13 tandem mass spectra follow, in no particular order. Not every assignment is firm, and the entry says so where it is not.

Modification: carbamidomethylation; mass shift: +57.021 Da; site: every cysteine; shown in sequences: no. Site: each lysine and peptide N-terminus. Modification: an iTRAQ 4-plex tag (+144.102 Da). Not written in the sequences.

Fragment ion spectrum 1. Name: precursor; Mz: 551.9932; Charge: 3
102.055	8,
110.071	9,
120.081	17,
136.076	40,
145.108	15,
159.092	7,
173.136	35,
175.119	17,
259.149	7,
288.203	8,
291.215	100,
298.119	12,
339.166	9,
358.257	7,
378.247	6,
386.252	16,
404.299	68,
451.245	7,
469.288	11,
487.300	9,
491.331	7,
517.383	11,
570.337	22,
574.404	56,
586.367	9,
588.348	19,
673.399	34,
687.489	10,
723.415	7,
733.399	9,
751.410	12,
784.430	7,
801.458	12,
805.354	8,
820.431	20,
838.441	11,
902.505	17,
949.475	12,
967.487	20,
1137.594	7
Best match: AGLTTYSELGILK
Confidence in the match: 99%
Chemical formula: C70[13C]6H128N16[15N]2O22
Fragment assignments: y1 291.215, y2 404.299, y4 574.404, imm(Y) 136.076, b5-H2O 570.337, b8 967.487, b7-H2O 820.431, b5 588.348, b3 386.252, cleaved tag 145.108, b8-H2O 949.475, b6 751.410, y3 517.383, b4-H2O 469.288, b7 838.441, y5 687.489, b4 487.300, b6-H2O 733.399, imm(E) 102.055, a6 723.415, b10 1137.594, a3 358.257

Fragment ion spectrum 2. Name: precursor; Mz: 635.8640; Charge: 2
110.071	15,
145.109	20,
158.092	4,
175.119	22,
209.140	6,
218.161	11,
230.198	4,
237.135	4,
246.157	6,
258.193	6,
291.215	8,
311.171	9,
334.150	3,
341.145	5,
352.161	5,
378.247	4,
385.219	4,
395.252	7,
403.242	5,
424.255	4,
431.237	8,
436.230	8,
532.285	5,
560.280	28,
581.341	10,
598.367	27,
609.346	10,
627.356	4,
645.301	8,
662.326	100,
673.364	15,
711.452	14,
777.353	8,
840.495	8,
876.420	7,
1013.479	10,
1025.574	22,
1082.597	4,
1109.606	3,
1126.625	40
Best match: TGQEIPVNLR
Confidence in the match: 99%
Chemical formula: C52[13C]3H95N16[15N]O17
Fragment assignments: b4 560.280, y5 598.367, y9 1025.574, y1 175.119, cleaved tag 145.109, b5 673.364, y6 711.452, a1 218.161, y5-NH3 581.341, int. PVN 311.171, b3 431.237, y7 840.495, b1 246.157, a3 403.242, a4 532.285, y3-NH3 385.219, y1-NH3 158.092, int. IPVN 424.255, parent-NH3++ 627.356

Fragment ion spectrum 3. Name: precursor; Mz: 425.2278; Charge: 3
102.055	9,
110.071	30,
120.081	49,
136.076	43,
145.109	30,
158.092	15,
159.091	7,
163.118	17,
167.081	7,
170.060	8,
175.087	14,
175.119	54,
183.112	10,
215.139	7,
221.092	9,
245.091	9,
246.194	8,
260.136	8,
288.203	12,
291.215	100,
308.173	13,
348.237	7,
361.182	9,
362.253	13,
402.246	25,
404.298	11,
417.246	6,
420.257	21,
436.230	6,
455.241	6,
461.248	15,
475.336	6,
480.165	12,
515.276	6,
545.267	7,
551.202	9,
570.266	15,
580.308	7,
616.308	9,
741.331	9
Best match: YFDGNLEK
Confidence in the match: 99%
Chemical formula: C53[13C]6H88N12[15N]2O17
Fragment assignments: y1 291.215, imm(F) 120.081, imm(Y) 136.076, cleaved tag 145.109, y2-H2O 402.246, y2 420.257, b3 570.266, b1 308.173, imm(E) 102.055, b5 741.331, b2 455.241

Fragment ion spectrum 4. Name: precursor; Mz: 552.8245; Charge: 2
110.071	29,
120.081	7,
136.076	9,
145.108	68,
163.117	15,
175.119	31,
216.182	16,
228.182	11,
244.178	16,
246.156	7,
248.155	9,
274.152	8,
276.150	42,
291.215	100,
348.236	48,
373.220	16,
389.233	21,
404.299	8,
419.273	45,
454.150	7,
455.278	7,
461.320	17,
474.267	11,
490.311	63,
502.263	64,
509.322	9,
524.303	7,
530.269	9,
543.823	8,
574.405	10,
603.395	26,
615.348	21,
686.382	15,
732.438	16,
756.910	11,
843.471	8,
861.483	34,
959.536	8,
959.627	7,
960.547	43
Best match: VEEIAAGK
Confidence in the match: 90%
Chemical formula: C43[13C]6H85N11[15N]2O15
Fragment assignments: y1 291.215, cleaved tag 145.108, b3 502.263, y4 490.311, y2 348.236, y3 419.273, y7 861.483, y5 603.395, b4 615.348, b1 244.178, y6 732.438, a1 216.182, b2 373.220, b5 686.382, a3 474.267, y7-H2O 843.471, parent-H2O++ 543.823

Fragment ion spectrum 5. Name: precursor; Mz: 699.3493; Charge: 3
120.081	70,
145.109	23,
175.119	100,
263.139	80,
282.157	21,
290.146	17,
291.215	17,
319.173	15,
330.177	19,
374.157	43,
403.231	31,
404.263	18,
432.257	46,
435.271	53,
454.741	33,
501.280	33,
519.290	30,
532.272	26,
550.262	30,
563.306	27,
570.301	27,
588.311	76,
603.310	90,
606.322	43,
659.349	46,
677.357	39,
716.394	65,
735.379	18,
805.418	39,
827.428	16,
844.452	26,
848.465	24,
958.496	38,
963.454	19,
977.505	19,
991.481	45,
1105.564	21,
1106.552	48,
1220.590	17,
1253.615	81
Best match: SSLSSAQADFNQLAELDR
Confidence in the match: 99%
Chemical formula: C85[13C]3H142N25[15N]O33
Fragment assignments: y1 175.119, y5 603.310, b5-H2O 588.311, imm(F) 120.081, y6 716.394, b6-H2O 659.349, b3 432.257, b9 991.481, b5 606.322, b7 805.418, b6 677.357, y8 958.496, b4-H2O 501.280, y3 403.231, b4 519.290, y7 844.452, y4 532.272, cleaved tag 145.109, y9 1105.564, a3 404.263, y10 1220.590, y2 290.146, y7-NH3 827.428, b2 319.173

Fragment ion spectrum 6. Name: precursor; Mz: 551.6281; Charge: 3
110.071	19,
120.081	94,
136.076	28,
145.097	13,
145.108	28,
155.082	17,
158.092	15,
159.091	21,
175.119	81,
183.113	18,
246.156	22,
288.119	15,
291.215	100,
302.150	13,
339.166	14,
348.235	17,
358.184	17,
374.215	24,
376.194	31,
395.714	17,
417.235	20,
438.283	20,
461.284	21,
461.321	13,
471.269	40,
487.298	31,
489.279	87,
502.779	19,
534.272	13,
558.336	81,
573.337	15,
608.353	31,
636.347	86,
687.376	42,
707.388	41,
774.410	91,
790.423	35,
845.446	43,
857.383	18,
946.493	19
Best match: SGSLFATASEALQAR
Confidence in the match: 99%
Chemical formula: C68[13C]3H117N20[15N]O24
Fragment assignments: imm(F) 120.081, y7 774.410, b4 489.279, b5 636.347, y1 175.119, y5 558.336, y8 845.446, y6 687.376, b6 707.388, b4-H2O 471.269, b7-H2O 790.423, y4 487.298, a5 608.353, b3 376.194, cleaved tag 145.108, y3 374.215, y2 246.156, a4 461.284, y9 946.493, b3-H2O 358.184, int. ASE 288.119, y1-NH3 158.092

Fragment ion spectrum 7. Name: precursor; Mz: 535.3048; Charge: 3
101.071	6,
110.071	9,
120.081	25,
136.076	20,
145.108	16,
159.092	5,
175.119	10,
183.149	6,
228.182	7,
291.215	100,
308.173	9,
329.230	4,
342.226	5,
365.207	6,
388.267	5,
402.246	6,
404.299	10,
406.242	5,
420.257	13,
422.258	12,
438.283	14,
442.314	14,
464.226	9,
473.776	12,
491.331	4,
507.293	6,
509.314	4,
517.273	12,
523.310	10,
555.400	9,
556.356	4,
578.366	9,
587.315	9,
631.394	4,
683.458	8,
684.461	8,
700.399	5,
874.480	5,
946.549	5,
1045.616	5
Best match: AEELLLEEIEK
Confidence in the match: 90%
Chemical formula: C66[13C]6H122N14[15N]2O24
Fragment assignments: y1 291.215, cleaved tag 145.108, y2 420.257, b4 587.315, y2-H2O 402.246, b5 700.399

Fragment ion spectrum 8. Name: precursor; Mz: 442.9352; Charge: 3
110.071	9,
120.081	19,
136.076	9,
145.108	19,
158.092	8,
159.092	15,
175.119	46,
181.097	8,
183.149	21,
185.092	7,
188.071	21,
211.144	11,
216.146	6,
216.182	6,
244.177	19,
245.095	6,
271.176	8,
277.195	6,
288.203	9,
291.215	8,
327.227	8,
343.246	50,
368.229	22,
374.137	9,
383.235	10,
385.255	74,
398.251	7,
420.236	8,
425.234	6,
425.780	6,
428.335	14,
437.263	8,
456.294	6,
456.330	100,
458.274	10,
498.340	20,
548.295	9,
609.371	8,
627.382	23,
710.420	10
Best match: VVLPM(+15.99)ELPIR
Confidence in the match: 99%
Chemical formula: C58[13C]3H107N14[15N]O15S
Fragment assignments: b3 456.330, y3 385.255, b2 343.246, y1 175.119, y5 627.382, y3-NH3 368.229, int. LP-CO 183.149, y4 498.340, b1 244.177, cleaved tag 145.108, a3 428.335, int. LP 211.144, y6-CH4SO 710.420, int. PM(+15.99)E 374.137, y2 288.203, y2-NH3 271.176, y5-H2O 609.371, y1-NH3 158.092, parent-NH3+++ 437.263, a1 216.182, int. PM(+15.99) 245.095

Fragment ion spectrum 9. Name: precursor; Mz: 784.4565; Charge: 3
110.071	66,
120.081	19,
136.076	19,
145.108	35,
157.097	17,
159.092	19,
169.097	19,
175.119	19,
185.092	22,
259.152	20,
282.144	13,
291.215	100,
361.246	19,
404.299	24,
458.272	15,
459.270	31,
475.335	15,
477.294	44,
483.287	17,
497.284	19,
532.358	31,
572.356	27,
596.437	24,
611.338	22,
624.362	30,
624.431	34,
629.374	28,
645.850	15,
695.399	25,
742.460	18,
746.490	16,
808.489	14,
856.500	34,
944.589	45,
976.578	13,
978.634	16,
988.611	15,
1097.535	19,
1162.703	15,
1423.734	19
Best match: TVNLGLNHLDSVPTTLGALK
Confidence in the match: 99%
Chemical formula: C99[13C]6H179N27[15N]2O31
Fragment assignments: y1 291.215, imm(H) 110.071, y8 944.589, cleaved tag 145.108, b7 856.500, b3 459.270, y4 532.358, b5 629.374, b4 572.356, y2 404.299, b10++ 611.338, b8++ 497.284, b6 742.460, y6 746.490, b11-H2O++ 645.850, y3 475.335

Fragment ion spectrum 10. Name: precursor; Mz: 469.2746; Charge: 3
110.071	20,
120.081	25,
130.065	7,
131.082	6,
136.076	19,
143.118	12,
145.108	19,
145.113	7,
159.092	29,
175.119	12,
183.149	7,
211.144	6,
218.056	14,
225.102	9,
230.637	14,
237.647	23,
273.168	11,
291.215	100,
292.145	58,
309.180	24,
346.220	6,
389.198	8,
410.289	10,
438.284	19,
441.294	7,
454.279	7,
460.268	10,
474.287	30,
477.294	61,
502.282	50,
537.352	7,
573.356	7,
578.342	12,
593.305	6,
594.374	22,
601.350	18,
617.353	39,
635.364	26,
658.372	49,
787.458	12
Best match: M(+15.99)PLVGLGTWK
Confidence in the match: 50%
Also possible: M(+15.99)PIVGLGTWK, probability 50%
Fragment assignments under the best match: y1 291.215, y2 477.294, b1 292.145, b3 502.282, b5 658.372, y4-H2O 617.353, a3 474.287, imm(W) 159.092, y4 635.364, y4-H2O++ 309.180, b5-CH4SO 594.374, cleaved tag 145.108, b3-CH4SO 438.284, b4 601.350, y2-NH3++ 230.637, y3 578.342, y6-H2O 787.458, y2-NH3 460.268, b2 389.198, a4 573.356, int. PL-CO 183.149, b4-CH4SO 537.352, int. PL 211.144

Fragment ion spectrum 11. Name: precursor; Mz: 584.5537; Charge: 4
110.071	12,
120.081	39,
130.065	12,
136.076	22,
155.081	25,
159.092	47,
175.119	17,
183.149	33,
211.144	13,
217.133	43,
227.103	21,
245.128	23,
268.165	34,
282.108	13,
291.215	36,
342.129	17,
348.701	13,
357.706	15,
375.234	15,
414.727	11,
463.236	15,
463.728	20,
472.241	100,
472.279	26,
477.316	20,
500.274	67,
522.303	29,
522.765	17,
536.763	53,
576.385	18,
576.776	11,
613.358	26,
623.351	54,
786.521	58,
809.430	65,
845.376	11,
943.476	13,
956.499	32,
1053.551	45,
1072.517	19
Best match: AFHITNDEPIPFWTFLSR
Confidence in the match: 99%
Chemical formula: C109[13C]3H159N26[15N]O28
Fragment assignments: b7++ 472.241, b3 500.274, y6 809.430, y5 623.351, b8++ 536.763, imm(W) 159.092, y8 1053.551, int. PF-CO 217.133, imm(F) 120.081, int. PI-CO 183.149, y7 956.499, y4 522.303, b4 613.358, a3 472.279, int. PF 245.128, int. EP 227.103, b7-NH3++ 463.728, b8 1072.517, int. DEP 342.129, y1 175.119, b5++ 357.706, b7-H2O++ 463.236, y3 375.234, int. PI 211.144, b5-H2O++ 348.701, b7 943.476, imm(H) 110.071, b6++ 414.727, b9-NH3++ 576.776

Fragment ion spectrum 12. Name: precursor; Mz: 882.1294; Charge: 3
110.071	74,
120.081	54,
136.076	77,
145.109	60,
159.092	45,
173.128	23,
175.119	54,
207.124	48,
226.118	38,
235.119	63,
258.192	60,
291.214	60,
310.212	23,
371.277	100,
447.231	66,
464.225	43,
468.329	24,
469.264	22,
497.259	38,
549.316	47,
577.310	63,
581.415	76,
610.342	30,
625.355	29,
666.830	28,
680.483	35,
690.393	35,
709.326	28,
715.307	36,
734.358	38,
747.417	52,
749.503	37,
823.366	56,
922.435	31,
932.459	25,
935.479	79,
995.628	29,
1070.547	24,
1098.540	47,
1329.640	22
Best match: LIPIVSIDVGPSSGNEVNFDQSGR
Confidence in the match: 90%
Chemical formula: C112[13C]3H186N31[15N]O39
Fragment assignments: b2 371.277, b4 581.415, y4 447.231, b1 258.192, cleaved tag 145.109, y7 823.366, y1 175.119, imm(F) 120.081, b6-H2O 749.503, b5 680.483, y8 922.435, int. PIVSID 625.355, b8 995.628, y6 709.326, b3 468.329, int. PIV 310.212

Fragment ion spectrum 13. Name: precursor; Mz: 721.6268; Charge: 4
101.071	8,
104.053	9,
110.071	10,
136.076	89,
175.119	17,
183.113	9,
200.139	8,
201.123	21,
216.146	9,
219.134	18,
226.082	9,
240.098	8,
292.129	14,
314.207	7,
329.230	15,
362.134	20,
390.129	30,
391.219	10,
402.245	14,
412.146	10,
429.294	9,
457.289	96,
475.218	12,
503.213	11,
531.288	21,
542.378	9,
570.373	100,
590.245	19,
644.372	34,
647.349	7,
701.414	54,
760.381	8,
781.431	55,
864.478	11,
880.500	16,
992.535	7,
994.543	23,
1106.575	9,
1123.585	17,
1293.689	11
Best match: AIQIMYQNLQQDGLENVHLEQVR
Confidence in the match: 99%
Chemical formula: C122[13C]3H203N36[15N]O39S
Fragment assignments: b4 570.373, b3 457.289, imm(Y) 136.076, y6 781.431, b5 701.414, y5 644.372, y8 994.543, y4 531.288, y9 1123.585, y1 175.119, y7 880.500, b2 329.230, y3 402.245, int. YQ 292.129, b6 864.478, y11 1293.689, y6++ 391.219, imm(H) 110.071, b8 1106.575, b1 216.146, a4 542.378, a3 429.294, imm(M) 104.053, imm(Q) 101.071, y13-NH3++ 760.381, b7 992.535, y11++ 647.349

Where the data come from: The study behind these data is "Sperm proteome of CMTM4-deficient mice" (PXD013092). The sample material stems from Mus musculus. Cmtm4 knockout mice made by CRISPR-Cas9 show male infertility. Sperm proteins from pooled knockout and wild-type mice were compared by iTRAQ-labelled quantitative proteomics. Conditions of this sample: material: sperm; itraq mix: Cmtm4 knockout and wild type. Proteins were cut into peptides with trypsin. Measured on Q Exactive.